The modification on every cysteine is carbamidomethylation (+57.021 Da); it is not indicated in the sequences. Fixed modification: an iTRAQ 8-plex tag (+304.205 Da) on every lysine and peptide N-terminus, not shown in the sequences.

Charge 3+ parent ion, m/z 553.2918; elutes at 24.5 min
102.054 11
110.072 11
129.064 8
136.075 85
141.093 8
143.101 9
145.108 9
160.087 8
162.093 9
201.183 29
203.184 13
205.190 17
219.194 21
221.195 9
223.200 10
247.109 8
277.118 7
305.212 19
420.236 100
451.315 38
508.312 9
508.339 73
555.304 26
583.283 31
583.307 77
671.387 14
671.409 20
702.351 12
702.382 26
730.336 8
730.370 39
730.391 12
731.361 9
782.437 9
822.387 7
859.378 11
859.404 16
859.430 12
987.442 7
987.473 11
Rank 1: DYFEQYGK
Probability correct: 99%
Mods: only the fixed ones
Theoretical neutral mass: 1656.8609 Da
Cleavages seen: 7 of 7
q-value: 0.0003
Observed mass: 1656.854 Da
Explained peaks: 451.315 is y1 | 508.339 is y2 | 671.409 is y3 | 420.236 is b1 | 583.307 is b2 | 730.370 is b3 | 859.404 is b4 | 987.473 is b5 | 782.437 is y4-NH3 | 555.304 is a2 | 702.382 is a3 | 277.118 is internal FE | 102.054 is imm. E | 136.075 is imm. Y | 305.212 is tag ion

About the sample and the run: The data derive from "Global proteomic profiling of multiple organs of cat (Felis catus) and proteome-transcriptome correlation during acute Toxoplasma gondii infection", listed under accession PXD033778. The analysed material came from Felis catus. Sample details: time: 7 days post-infection. Protease used: trypsin. Spectra were acquired on TripleTOF 5600.